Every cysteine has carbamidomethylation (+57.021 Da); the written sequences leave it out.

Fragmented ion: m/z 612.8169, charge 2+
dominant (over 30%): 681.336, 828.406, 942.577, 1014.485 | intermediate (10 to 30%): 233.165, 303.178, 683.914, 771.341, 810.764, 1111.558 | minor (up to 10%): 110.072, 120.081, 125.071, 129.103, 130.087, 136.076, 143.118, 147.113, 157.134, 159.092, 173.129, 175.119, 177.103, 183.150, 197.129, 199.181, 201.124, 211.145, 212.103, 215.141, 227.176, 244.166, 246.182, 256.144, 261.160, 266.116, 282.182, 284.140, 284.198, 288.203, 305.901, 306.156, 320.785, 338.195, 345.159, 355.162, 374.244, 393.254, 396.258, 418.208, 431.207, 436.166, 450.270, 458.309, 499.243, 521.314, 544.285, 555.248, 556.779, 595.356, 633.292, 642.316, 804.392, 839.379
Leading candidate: LPWFCAGFVK, 99%
Modifications: only the fixed ones
Elemental formula: C61H85N13O12S
Mass error: +2.5 ppm
Intensity explained: 57%
Backbone bonds with an ion: 9 of 9
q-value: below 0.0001
Taxon: Toxoplasma gondii
Observed mass: 1223.619 Da
Residues whose order the peaks leave open: none
Peak labels: {"y1": 147.113, "y2": 246.182, "y3": 393.254, "y4": 450.270, "y5": 521.314, "y5^2": 261.160, "y6": 681.336, "y7": 828.406, "y8": 1014.485, "y9": 1111.558, "b2": 211.145, "b4": 544.285, "y1-18": 129.103, "y1-17": 130.087, "y8-17^2": 499.243, "a2": 183.150, "internal PW-28": 256.144, "internal PW": 284.140, "internal PWF": 431.207, "internal FCAG": 436.166, "immonium F": 120.081, "immonium W": 159.092}

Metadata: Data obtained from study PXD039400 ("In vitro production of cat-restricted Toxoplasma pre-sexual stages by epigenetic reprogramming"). The study's record names Homo sapiens and Toxoplasma gondii RH. The sample: strain: RH AP2XII-1 mAID / AP2XI-2 mAID; material: infected human foreskin fibroblast cells; genotype: AP2XII-1 and AP2XI-2 conditional double knockdown (auxin-inducible degron); treatment: indole-3-acetic acid (AP2 depletion); time: 48 h; medium: DMEM with 10% fetal bovine serum. For digestion, trypsin was used. Recorded on Q Exactive HF.